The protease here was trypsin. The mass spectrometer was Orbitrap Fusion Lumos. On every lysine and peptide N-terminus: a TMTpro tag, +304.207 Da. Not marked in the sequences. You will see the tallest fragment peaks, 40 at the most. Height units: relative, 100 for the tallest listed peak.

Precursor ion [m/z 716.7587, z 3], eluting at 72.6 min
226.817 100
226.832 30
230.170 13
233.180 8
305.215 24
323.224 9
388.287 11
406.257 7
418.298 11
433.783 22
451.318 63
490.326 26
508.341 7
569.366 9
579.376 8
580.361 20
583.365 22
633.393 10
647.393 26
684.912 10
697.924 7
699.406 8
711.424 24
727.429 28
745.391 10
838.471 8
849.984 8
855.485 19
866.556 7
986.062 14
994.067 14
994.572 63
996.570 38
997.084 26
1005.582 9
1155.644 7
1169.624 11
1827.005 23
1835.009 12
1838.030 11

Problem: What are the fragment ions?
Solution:
ion	m/z
y1	451.318
y3	727.429
b5^2+	647.393
b3^2+	490.326
whole tag	305.215
b6^2+	711.424
b4^2+	583.365
b2^2+	433.783
y2	580.361
y4	855.485
y6	1169.624
b2	866.556

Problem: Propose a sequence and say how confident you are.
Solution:
1. KELWQQFEK 99%

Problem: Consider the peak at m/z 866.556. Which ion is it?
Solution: The m/z 866.556 peak is b2, meaning the first 2 residues (KE), charge 1+.

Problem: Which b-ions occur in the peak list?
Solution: b2, b3, b4, b5 and b6.

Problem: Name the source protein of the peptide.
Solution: Shikimate synthase (aroK, Q6MHP6), residues 289 to 297.

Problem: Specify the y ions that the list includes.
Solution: y1, y2, y3, y4 and y6.